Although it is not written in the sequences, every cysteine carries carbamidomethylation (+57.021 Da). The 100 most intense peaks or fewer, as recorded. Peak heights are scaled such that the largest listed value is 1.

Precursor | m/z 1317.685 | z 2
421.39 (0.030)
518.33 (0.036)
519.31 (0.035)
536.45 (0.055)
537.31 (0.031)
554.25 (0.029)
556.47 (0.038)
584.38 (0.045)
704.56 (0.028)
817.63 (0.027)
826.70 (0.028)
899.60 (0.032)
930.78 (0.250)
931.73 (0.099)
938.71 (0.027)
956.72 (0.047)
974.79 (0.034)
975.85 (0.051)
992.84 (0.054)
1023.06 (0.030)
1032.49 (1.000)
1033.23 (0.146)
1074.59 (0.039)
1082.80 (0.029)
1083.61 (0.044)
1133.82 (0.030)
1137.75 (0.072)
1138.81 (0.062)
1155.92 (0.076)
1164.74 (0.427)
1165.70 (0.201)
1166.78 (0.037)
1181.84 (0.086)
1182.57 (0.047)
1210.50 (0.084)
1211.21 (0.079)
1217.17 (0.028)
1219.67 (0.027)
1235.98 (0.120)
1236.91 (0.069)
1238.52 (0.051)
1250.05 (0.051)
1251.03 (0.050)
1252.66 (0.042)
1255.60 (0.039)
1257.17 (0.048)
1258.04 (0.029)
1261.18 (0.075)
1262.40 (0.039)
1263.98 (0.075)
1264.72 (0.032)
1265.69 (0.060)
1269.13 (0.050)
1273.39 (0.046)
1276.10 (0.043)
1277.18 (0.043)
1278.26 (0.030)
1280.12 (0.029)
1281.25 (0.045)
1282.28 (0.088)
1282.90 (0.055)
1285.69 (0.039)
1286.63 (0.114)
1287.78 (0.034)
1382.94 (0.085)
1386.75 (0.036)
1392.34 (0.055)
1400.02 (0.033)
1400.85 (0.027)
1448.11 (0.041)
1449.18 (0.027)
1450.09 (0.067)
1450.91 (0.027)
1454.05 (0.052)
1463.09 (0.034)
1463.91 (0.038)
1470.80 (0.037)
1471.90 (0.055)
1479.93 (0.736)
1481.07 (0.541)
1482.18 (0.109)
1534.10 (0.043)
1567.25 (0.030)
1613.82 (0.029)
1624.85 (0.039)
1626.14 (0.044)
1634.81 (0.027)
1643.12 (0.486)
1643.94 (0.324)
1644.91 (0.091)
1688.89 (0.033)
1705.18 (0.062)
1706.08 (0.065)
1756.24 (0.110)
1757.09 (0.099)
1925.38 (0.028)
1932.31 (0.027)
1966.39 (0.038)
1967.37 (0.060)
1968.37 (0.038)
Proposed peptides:
1. NTGPTTPPLIYPFAPHPEELSLSR (high)
Mods: none | Calculated monoisotopic mass: 2633.3490 Da | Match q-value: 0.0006 | Observed mass: 2633.355 Da | Residues whose order the peaks leave open: N1-T2, P4-T6, P8-L9, P15-H16, P17-E18, E19-R24
Fragment annotation:
y6+: 704.56
y8+: 930.78
y10+: 1164.74
y11+: 1235.98
y12+: 1382.94
y13+: 1479.93
y14+: 1643.12
y15+: 1756.24
y17+: 1966.39
y18++: 1032.49
y21++: 1181.84
y22++: 1210.50
b10+: 992.84
b11+: 1155.92
b13+: 1400.02
b16+: 1705.18
y13-NH3+: 1463.09
y14-NH3+: 1626.14
b10-H2O+: 974.79
b10-NH3+: 975.85
b11-H2O+: 1137.75
b14-NH3+: 1454.05
y8+ isotope: 931.73
y10+ isotope: 1165.70
y11+ isotope: 1236.91
b13+ isotope: 1400.85
y13-NH3+ isotope: 1463.91
y13+ isotope: 1481.07
y14+ isotope: 1643.94
b16+ isotope: 1706.08
y15+ isotope: 1757.09

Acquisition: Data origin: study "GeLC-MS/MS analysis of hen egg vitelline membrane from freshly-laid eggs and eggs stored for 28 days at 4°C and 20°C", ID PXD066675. Source organism: Gallus gallus. Sample conditions: strain: Lohmann Tradition laying hens; material: egg vitelline membrane; time: 28 days storage; treatment: storage at 20 °C. Proteolytic enzyme: trypsin. These spectra were measured on LTQ Orbitrap Velos. Fragment masses are of low resolution, good to about 0.5 m/z.